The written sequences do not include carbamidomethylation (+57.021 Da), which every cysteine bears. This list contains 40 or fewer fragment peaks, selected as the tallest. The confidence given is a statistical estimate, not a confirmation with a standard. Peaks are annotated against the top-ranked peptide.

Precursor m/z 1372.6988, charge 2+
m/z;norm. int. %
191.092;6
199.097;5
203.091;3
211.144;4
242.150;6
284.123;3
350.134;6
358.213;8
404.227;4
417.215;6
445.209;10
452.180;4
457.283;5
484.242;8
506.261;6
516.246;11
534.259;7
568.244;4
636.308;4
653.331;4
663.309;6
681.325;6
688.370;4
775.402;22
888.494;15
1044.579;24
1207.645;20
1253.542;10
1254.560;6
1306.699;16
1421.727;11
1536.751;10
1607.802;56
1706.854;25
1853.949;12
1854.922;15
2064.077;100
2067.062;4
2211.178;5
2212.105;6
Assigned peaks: y4 (404.227); y7 (688.370); y8 (775.402); y9 (888.494); y11 (1044.579); y12 (1207.645); y13 (1306.699); y14 (1421.727); y15 (1536.751); y16 (1607.802); y17 (1706.854); y18 (1853.949); y20 (2064.077); y21 (2211.178); b3 (350.134); b5 (534.259); b6 (681.325); b4-H2O (445.209); b5-H2O (516.246); b6-H2O (663.309); a5 (506.261); a6 (653.331); internal PI (211.144); internal GLA (242.150); internal FPI (358.213); internal PIFV (457.283)
Peptide matches:
1. EYGLAFPIFVADDVYGVISNGLSAAR | near certain
Modifications: none | Calculated monoisotopic mass: 2743.3857 Da | Matched intensity: 83% | Backbone bonds with an ion: 15 of 25 | From protein: Apolipoprotein Bb, tandem duplicate 1 isoform X1 (apobb.1, A0A8M2B7H0) | Residues: 3493-3518 | Organism: Danio rerio | Neutral mass: 2743.383 Da

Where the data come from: This one is from Danio rerio. Conditions of this sample: material: regenerating mandible tissue. The digesting enzyme was trypsin. The peptides were measured on Q Exactive HF. The peak lists were processed by MaxQuant, which moves fragments of known charge to their 1+ m/z.